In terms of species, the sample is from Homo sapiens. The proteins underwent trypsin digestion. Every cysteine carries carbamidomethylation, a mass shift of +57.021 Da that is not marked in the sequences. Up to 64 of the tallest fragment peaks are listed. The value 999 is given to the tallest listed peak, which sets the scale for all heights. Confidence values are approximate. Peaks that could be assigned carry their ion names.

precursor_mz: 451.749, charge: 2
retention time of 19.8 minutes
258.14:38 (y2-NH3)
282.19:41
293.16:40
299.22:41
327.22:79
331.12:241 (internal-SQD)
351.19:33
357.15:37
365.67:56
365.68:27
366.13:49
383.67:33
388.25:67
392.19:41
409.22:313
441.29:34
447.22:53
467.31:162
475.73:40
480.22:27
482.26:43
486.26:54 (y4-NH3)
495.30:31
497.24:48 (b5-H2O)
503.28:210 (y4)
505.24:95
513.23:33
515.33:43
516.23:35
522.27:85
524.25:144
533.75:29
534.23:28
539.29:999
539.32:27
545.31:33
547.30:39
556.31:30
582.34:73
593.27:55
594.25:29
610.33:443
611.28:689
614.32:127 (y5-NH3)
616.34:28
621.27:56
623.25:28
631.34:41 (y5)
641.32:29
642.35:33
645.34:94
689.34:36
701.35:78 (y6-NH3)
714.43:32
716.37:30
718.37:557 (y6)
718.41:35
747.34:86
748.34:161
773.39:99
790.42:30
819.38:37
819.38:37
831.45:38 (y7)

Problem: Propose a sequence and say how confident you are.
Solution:
* ALSQDIQK (confident)

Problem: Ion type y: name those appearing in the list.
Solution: y4, y5, y6 and y7.

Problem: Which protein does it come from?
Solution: Caprin-1 (CAPRIN1, Q14444), residues 118 to 125.

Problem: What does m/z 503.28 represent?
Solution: It is y4 at m/z 503.28: the last 4 residues (DIQK), charge 1+.